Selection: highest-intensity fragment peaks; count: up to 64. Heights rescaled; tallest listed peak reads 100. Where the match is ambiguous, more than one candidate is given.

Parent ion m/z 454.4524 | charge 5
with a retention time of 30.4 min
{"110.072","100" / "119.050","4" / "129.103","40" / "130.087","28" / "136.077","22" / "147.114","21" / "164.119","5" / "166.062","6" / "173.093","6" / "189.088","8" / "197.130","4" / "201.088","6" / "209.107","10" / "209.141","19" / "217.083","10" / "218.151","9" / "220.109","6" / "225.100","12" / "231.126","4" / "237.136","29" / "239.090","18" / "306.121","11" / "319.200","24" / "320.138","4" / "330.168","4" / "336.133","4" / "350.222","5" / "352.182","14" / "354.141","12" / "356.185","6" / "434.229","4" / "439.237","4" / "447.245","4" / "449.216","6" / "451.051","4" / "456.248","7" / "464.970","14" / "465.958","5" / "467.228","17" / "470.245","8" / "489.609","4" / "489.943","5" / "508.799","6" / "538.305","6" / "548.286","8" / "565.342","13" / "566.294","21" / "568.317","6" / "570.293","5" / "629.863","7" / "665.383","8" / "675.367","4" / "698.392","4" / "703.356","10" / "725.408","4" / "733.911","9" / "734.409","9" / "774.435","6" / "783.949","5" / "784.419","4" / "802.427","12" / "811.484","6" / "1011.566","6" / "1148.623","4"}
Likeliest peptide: HSELVHVHAELLRKNADTAK
Confidence: very high, 99%
Elemental formula: C98H162N32O30
Explained intensity: 77%
Backbone bonds with an ion: 14 of 19
From protein: Huntingtin-interacting protein 1-related protein (HIP1R, O75146)
Position in protein: 454-473
Taxon: Homo sapiens
Measured neutral mass: 2267.226 Da
Stretches of unproven order: H1-S2, L12-A16
Annotated peaks:
immonium H	110.07
y1-H2O	129.10
int VH	237.14
y1-NH3	130.09
y3	319.20
y1	147.11
b5	566.29
int VH-CO	209.14
b4	467.23
b6^2	352.18
y10^2	565.34
b2	225.10
b7	802.43
b3	354.14
b6	703.36
y4-NH3^2	209.11
int SE	217.08
y13^2 iso1	734.41
y13^2	733.91
y2	218.15
b8^2	470.25
y12^2	665.38
b5-H2O	548.29
int SE-CO	189.09
y11^2	629.86
y9^2	508.80
a5	538.31
int TA	173.09
y14-H2O^2	774.44
int AE	201.09
b4-H2O	449.22
y15^3	568.32
b10^2	570.29
int LVH	350.22
y13^3 iso1	489.94
y13^3	489.61
y4	434.23
int SEL	330.17
b3-H2O	336.13
b7-H2O	784.42
precursor-NH3^5	451.05

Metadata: Sample: Homo sapiens. The protease used was trypsin. Peptide fragmentation: HCD.